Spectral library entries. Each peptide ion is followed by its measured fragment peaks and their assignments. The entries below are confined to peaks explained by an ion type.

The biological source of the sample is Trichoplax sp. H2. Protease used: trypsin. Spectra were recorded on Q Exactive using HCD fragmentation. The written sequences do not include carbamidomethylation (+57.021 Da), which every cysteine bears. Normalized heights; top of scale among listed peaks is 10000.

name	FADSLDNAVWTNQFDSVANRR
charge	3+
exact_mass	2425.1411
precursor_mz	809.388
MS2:
191.118 / 10000 = a2
946.953 / 8071 = y16++
889.436 / 7865 = y15++
219.113 / 6969 = b2
1104.526 / 6572 = y19++
747.365 / 6420 = y12++
702.404 / 5015 = y6
334.139 / 4858 = b3
796.902 / 4787 = y13++
1047.010 / 4001 = y18++
832.420 / 3225 = y14++
175.119 / 3208 = y1
1003.499 / 2953 = y17++
1140.046 / 1309 = y20++
654.322 / 1251 = y11++
258.144 / 1158 = internal-SVA
421.166 / 972 = b4
201.124 / 904 = internal-SL
351.703 / 894 = y6++
187.071 / 860 = internal-AD
603.801 / 856 = y10++
243.109 / 817 = internal-NQ
173.129 / 787 = internal-SL-CO
343.163 / 768 = internal-LDN
171.113 / 764 = internal-AV
403.160 / 689 = b4-H2O
274.103 / 617 = internal-ADS
END
Probability: 99%

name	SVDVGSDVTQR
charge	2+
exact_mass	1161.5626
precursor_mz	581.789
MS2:
159.112 / 10000 = a2
187.107 / 6470 = b2
762.375 / 5210 = y7
302.133 / 4878 = b3
175.118 / 2415 = y1
976.461 / 1729 = y9
503.291 / 1265 = y4
861.437 / 1181 = y8
215.103 / 964 = internal-VD
404.224 / 595 = y3
84.045 / 480 = imm(Q-NH3)
201.123 / 478 = internal-VT
618.317 / 366 = y5
88.040 / 327 = imm(D)
END
Probability: 99%